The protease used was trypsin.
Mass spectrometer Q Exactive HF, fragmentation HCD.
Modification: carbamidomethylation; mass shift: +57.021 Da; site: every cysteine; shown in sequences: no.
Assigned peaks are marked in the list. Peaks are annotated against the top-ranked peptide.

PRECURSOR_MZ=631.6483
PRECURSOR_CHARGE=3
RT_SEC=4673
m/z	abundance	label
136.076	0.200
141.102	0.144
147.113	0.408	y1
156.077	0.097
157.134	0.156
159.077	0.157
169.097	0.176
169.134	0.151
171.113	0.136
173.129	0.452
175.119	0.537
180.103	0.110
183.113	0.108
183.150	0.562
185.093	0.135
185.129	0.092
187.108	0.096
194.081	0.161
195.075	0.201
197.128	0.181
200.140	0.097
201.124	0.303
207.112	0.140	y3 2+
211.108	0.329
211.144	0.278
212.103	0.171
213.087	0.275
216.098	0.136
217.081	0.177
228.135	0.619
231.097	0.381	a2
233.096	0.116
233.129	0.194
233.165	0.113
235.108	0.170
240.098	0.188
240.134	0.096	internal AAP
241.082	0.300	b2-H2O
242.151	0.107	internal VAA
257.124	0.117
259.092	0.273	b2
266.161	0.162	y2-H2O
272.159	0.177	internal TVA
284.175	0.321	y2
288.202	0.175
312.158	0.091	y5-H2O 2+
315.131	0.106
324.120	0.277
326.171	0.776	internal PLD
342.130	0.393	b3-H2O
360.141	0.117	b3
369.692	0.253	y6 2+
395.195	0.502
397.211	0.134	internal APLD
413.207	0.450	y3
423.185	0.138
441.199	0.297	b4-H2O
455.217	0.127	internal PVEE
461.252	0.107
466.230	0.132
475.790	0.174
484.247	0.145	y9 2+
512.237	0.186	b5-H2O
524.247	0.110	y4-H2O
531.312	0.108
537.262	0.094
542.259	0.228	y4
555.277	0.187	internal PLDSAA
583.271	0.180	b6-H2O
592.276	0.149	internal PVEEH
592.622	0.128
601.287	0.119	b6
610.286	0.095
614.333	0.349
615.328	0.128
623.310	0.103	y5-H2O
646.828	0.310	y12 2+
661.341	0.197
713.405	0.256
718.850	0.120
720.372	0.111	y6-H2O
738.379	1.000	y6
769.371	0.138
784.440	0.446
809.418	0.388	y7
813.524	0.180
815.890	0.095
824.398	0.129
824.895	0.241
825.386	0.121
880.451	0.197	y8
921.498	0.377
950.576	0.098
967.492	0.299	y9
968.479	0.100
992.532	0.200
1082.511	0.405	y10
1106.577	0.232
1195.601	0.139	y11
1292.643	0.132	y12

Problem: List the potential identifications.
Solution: {"EETVAAPLDSAAPVEEHK": "confident, 99%"}